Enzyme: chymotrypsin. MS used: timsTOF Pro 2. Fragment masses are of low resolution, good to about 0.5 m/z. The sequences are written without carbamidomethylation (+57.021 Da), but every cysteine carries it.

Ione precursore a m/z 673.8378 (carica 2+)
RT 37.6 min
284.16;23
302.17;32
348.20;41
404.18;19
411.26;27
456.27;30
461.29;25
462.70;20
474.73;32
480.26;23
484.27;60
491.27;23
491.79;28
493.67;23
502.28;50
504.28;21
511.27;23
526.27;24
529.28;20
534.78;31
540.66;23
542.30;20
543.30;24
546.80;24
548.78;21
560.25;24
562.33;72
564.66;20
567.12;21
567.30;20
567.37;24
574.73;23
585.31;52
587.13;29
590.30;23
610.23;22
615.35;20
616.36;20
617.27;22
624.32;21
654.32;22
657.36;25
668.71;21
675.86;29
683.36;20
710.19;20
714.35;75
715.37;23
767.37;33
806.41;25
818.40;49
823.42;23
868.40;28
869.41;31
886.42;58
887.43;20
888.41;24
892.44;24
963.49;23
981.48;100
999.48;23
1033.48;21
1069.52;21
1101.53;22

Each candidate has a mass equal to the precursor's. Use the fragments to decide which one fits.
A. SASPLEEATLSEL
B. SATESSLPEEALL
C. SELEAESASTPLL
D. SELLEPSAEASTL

Result: A, SASPLEEATLSEL. Matches (b and y ions) = 9 for A, 2 for B, 1 for C and 0 for D.

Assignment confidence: 99%
Annotation:
* 348.20 = y3+ +SEL
* 461.29 = y4+ +L
* 562.33 = y5+ +T
* 1101.53 = y10+
* 456.27 = b5+
* 585.31 = b6+ +E
* 714.35 = b7+ +E
* 886.42 = b9+ +AT
* 999.48 = b10+ +L
* 615.35 = y6-H2O+
* 567.37 = b6-H2O+
* 767.37 = b8-H2O+
* 868.40 = b9-H2O+
* 981.48 = b10-H2O+
* 715.37 = b7+ isotope
* 887.43 = b9+ isotope